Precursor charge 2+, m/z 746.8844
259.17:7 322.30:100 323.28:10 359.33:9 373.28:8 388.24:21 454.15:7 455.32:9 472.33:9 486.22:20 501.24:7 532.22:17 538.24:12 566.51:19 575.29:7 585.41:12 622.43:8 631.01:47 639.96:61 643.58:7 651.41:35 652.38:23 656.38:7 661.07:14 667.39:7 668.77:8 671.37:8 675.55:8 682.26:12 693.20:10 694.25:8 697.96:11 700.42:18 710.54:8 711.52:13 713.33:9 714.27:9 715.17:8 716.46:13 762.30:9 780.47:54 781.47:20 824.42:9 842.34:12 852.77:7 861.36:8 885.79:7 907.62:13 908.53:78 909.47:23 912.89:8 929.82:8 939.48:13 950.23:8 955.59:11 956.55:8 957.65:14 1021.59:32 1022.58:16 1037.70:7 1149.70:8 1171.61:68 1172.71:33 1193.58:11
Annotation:
y2 +FR: 322.30
y4 +TD: 538.24
y5 +L: 651.41
y6 +E: 780.47
y7 +K: 908.53
y8 +L: 1021.59
y9 +Q: 1149.70
y9 2+: 575.29
y10 2+ +E: 639.96
b4: 472.33
b5 +L: 585.41
b6 +K: 713.33
b7 +E: 842.34
b8 +L: 955.59
b10 +TD: 1171.61
y10-H2O 2+: 631.01
b4-H2O: 454.15
b7-H2O: 824.42
y6 isotope: 781.47
y7 isotope: 909.47
b8 isotope: 956.55
y8 isotope: 1022.58
b10 isotope: 1172.71
Suggested sequence: VDEQLKELTDFR, probability 0.99
Modifications: none | Chemical formula: C65H105N17O23 | Calculated monoisotopic mass: 1491.7569 Da | Matched intensity: 61% | Cleavages seen: 8 of 11 | Taxon: Arabidopsis thaliana | Measured neutral mass: 1491.754 Da

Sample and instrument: This sample is of Arabidopsis thaliana origin. Experimental condition: strain: Col-0; material: whole seedlings; genotype: overexpression of GFP-ΔMRF7 (lacking DUF593); treatment: GFP-Trap pull-down; time: 2 weeks; medium: half-strength MS agar; extract: GFP-Trap co-immunoprecipitate, in-gel trypsin digest. Peptides were produced with trypsin as the protease. For these measurements the instrument was LTQ Orbitrap Velos and fragmentation was done by CID. MS2 resolution: low (0.5 m/z tolerance).